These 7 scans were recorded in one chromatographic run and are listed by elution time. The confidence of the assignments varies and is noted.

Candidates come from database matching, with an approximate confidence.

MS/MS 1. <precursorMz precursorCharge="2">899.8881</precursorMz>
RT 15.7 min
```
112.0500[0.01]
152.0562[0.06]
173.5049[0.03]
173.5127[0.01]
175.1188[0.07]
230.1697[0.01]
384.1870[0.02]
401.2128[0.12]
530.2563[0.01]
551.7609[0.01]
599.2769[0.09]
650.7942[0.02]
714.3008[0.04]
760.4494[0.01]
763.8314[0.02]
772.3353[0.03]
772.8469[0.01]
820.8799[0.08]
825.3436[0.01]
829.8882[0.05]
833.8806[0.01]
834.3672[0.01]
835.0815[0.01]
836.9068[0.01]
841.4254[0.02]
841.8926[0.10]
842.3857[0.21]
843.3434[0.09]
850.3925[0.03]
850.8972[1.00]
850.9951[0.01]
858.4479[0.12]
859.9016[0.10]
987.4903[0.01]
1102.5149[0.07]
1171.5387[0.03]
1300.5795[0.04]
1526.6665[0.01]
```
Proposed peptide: [+229.1629]-EREVDEDS[+79.9663]EPER (almost certain, 99%)
Labelled peaks: 175.1188 = y_1; 230.1697 = tag ion; 384.1870 = y_3-NH3; 401.2128 = y_3; 530.2563 = y_4; 551.7609 = b_7²⁺; 599.2769 = y_5-H3PO4; 650.7942 = b_9-H3PO4²⁺; 714.3008 = y_6-H3PO4; 841.4254 = b_5-NH3; 843.3434 = y_7-H3PO4; 850.8972 = precursor-H3PO4²⁺; 858.4479 = b_5; 987.4903 = b_6; 1102.5149 = b_7; 1171.5387 = b_8-H3PO4; 1300.5795 = b_9-H3PO4; 1526.6665 = b_11-H3PO4

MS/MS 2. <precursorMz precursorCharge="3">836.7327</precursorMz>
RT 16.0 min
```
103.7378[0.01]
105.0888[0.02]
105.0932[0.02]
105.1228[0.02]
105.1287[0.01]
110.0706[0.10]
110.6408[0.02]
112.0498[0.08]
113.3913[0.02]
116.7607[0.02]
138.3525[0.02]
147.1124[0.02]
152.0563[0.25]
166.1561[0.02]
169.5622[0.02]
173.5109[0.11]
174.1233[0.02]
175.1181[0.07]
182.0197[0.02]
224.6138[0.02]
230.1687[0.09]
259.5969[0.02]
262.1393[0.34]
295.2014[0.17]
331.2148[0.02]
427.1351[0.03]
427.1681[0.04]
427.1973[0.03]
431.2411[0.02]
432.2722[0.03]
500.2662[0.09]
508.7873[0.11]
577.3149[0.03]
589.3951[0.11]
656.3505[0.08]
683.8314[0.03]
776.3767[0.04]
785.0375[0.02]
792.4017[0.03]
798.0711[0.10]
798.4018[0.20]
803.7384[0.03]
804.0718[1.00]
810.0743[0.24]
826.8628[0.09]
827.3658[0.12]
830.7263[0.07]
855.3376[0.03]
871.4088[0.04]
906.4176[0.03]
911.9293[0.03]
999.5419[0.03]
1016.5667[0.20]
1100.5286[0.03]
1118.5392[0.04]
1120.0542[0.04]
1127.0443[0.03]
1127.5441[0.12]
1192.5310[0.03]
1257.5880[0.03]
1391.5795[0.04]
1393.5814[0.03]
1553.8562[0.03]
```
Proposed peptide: [+229.1629]-SNS[+79.9663]QENVEASHPSQDGK[+229.1629]R (highly likely, 95%)
Labelled peaks: 110.0706 = Imm-H; 175.1181 = y_1; 230.1687 = tag ion; 295.2014 = y_3²⁺; 431.2411 = b_2; 500.2662 = b_3-H3PO4; 508.7873 = y_7²⁺; 577.3149 = y_8²⁺; 589.3951 = y_3; 656.3505 = y_10²⁺; 804.0718 = precursor-H3PO4³⁺; 830.7263 = precursor-H2O³⁺; 855.3376 = b_5; 871.4088 = b_6-H3PO4; 999.5419 = y_7-NH3; 1016.5667 = y_7; 1118.5392 = b_17-H3PO4²⁺; 1257.5880 = b_10-H3PO4

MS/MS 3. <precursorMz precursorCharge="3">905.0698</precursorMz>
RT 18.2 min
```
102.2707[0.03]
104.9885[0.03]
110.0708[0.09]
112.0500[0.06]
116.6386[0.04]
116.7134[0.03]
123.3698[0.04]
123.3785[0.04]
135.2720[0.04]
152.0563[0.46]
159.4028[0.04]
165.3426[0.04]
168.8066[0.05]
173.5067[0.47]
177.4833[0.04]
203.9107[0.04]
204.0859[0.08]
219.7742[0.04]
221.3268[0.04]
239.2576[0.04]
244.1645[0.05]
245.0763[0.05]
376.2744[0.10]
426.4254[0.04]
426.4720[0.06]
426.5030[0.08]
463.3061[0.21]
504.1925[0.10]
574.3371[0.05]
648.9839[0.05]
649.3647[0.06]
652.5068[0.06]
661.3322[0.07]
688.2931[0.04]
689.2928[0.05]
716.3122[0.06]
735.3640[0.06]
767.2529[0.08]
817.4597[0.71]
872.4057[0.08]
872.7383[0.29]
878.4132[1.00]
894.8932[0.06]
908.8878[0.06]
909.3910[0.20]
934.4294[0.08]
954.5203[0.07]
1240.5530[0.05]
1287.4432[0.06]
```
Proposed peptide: [+229.1629]-SSQESGEET[+79.9663]GSQENHPQESK[+229.1629] (about even, 50%); else [+229.1629]-SSQESGEETGS[+79.9663]QENHPQESK[+229.1629] (less likely, 30%); else [+229.1629]-SSQES[+79.9663]GEETGSQENHPQESK[+229.1629] (less likely, 10%)
The site of the modification is ambiguous.
Labelled peaks (top candidate): 110.0708 = Imm-H; 376.2744 = y_1; 463.3061 = y_2; 574.3371 = y_3-H2O; 661.3322 = b_4; 735.3640 = y_11²⁺; 817.4597 = y_5; 872.4057 = precursor-H3PO4³⁺; 934.4294 = b_7; 954.5203 = y_6

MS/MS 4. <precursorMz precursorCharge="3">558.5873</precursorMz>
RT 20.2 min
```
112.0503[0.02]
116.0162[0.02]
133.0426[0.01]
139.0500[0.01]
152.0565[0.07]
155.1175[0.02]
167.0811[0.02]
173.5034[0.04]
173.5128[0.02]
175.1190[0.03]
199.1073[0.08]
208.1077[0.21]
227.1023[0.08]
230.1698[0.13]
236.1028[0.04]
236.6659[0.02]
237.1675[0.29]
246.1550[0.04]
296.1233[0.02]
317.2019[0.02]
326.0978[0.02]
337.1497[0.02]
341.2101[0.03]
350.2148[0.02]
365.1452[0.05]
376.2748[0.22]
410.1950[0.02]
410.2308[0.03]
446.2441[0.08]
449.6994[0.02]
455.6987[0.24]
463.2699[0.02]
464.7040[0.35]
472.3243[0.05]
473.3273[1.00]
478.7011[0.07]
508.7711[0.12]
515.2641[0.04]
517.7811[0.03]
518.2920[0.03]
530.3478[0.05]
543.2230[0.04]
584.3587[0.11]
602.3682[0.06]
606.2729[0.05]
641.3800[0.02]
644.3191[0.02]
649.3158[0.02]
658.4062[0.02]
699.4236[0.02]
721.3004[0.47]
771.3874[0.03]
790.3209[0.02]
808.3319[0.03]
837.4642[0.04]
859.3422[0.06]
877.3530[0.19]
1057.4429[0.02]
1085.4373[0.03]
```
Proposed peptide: [+229.1629]-SEC[+57.0215]DSS[+79.9663]PEPK[+229.1629] (almost certain, 98%)
Labelled peaks: 133.0426 = Imm-C(cam); 199.1073 = internal-PE-CO; 227.1023 = internal-PE; 230.1698 = tag ion; 237.1675 = y_2²⁺; 317.2019 = b_1; 341.2101 = y_4-H2O²⁺; 350.2148 = y_4²⁺; 376.2748 = y_1; 446.2441 = b_2; 473.3273 = y_2; 584.3587 = y_3-H2O; 602.3682 = y_3; 606.2729 = b_3; 699.4236 = y_4; 721.3004 = b_4; 790.3209 = b_5-H2O; 808.3319 = b_5; 877.3530 = b_6-H3PO4

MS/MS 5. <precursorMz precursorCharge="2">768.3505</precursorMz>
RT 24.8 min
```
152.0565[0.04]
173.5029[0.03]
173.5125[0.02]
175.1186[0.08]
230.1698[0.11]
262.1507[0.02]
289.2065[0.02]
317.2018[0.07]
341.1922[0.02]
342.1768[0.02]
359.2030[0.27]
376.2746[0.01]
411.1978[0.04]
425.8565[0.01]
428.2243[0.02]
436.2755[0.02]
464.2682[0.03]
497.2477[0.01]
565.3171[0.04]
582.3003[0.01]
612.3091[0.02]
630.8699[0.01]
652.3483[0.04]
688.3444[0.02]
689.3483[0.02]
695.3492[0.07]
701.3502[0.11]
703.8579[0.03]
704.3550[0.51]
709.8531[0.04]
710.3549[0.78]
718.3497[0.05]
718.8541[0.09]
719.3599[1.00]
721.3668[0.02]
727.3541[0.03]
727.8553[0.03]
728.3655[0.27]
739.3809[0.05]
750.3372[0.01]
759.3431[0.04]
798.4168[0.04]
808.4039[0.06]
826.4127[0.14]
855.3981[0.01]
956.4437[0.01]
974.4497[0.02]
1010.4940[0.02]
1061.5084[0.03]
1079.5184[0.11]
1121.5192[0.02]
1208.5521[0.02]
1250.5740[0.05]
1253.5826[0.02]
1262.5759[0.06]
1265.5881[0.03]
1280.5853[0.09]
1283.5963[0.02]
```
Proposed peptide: [+229.1629]-SFTSSSPSS[+79.9663]PSR (almost certain, 99%)
Labelled peaks: 175.1186 = y_1; 230.1698 = tag ion; 262.1507 = y_2; 289.2065 = a_1; 317.2018 = b_1; 341.1922 = y_3-H2O; 342.1768 = y_3-NH3; 359.2030 = y_3; 428.2243 = y_4-H3PO4; 436.2755 = a_2; 464.2682 = b_2; 565.3171 = b_3; 612.3091 = y_6-H3PO4; 652.3483 = b_4; 719.3599 = precursor-H3PO4²⁺; 721.3668 = b_5-H2O; 739.3809 = b_5; 759.3431 = precursor-H2O²⁺; 798.4168 = a_6; 808.4039 = b_6-H2O; 826.4127 = b_6; 974.4497 = y_10-H3PO4; 1010.4940 = b_8; 1079.5184 = b_9-H3PO4; 1121.5192 = y_11-H3PO4

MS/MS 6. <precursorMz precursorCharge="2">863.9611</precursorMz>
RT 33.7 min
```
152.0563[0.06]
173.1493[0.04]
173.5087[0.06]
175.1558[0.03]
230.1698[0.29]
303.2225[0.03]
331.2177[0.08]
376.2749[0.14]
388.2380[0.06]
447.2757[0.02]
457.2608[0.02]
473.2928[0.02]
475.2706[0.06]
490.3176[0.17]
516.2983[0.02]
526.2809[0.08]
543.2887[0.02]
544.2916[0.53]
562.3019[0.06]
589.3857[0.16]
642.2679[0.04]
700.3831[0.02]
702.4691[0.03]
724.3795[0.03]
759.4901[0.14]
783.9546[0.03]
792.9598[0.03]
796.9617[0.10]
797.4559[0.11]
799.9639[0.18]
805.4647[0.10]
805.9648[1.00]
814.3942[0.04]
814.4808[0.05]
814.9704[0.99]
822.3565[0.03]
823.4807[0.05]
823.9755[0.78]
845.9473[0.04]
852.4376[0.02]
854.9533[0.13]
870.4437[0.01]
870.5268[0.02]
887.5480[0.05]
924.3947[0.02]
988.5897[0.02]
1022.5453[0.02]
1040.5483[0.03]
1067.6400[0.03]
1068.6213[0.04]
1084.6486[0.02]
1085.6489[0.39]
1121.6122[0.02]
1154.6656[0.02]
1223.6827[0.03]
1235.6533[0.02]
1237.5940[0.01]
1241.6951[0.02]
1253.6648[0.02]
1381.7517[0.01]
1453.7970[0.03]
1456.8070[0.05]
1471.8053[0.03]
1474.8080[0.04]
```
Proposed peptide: [+229.1629]-TGSS[+79.9663]PTQGIVNK[+229.1629] (almost certain, 99%)
Labelled peaks: 230.1698 = tag ion; 303.2225 = a_1; 331.2177 = b_1; 376.2749 = y_1; 388.2380 = b_2; 447.2757 = a_3; 457.2608 = b_3-H2O; 473.2928 = y_2-NH3; 475.2706 = b_3; 490.3176 = y_2; 544.2916 = b_4-H3PO4; 589.3857 = y_3; 642.2679 = b_4; 702.4691 = y_4; 759.4901 = y_5; 814.9704 = precursor-H3PO4²⁺; 822.3565 = b_6-H2O; 854.9533 = precursor-H2O²⁺; 870.4437 = b_7-H3PO4; 870.5268 = y_6-NH3; 887.5480 = y_6; 988.5897 = y_7; 1040.5483 = b_9-H3PO4; 1067.6400 = y_8-H2O; 1068.6213 = y_8-NH3; 1085.6489 = y_8; 1154.6656 = y_9-H3PO4; 1237.5940 = b_10; 1241.6951 = y_10-H3PO4; 1253.6648 = b_11-H3PO4

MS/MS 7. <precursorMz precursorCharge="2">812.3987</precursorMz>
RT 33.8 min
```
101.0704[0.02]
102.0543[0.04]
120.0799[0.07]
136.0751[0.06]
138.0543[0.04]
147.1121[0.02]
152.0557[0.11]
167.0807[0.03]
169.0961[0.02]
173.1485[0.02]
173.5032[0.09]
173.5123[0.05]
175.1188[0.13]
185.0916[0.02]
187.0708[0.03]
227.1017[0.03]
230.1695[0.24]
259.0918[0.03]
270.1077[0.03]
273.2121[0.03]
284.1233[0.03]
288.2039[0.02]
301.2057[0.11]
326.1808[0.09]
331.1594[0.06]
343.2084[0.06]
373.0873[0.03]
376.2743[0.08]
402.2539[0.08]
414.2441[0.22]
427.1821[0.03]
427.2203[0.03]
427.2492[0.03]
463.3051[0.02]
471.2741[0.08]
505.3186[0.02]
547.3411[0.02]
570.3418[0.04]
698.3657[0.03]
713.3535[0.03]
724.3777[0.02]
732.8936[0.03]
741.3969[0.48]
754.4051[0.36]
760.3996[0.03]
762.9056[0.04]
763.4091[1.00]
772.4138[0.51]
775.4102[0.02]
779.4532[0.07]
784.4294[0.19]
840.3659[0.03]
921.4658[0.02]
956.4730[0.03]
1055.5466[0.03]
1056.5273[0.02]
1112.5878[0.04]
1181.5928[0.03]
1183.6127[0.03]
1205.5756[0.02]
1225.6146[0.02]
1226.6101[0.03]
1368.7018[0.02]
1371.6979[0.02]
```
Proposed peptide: [+229.1629]-ATS[+79.9663]VGDQLEAPAR (almost certain, 99%)
Labelled peaks: 101.0704 = Imm-Q; 102.0543 = Imm-E; 169.0961 = internal-AP; 175.1188 = y_1; 230.1695 = tag ion; 273.2121 = a_1; 301.2057 = b_1; 326.1808 = y_3-NH3; 343.2084 = y_3; 402.2539 = b_2; 414.2441 = y_4; 471.2741 = b_3-H3PO4; 570.3418 = b_4-H3PO4; 763.4091 = precursor-H3PO4²⁺; 784.4294 = y_7; 840.3659 = b_6; 956.4730 = y_9; 1055.5466 = y_10; 1112.5878 = b_9-H3PO4; 1183.6127 = b_10-H3PO4; 1225.6146 = y_12-H3PO4; 1226.6101 = y_12-H3PO4 13C

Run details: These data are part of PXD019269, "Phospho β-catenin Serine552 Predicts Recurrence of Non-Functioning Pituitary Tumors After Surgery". Taxonomy: Homo sapiens. Phosphoproteomic comparison of non-functioning pituitary neuroendocrine tumours grouped as non-invasive/non-recurrent, invasive and recurrent, aiming to find phosphorylation markers of recurrence after surgery. Tumour lysates were pooled per subgroup, TMT 4-plex labelled, combined, fractionated into 12 fractions and each fraction run in duplicate. Sample conditions: material: pituitary tumour tissue; clinical group: non-functioning pituitary tumour; extract: TiO2 phosphopeptide enrichment; tmt channels: non-invasive/non-recurrent (126), invasive (127, 129), recurrent (130); fraction: bRPLC fraction 3. The peptides come from proteins digested with trypsin. Spectra were recorded on LTQ Orbitrap using HCD fragmentation.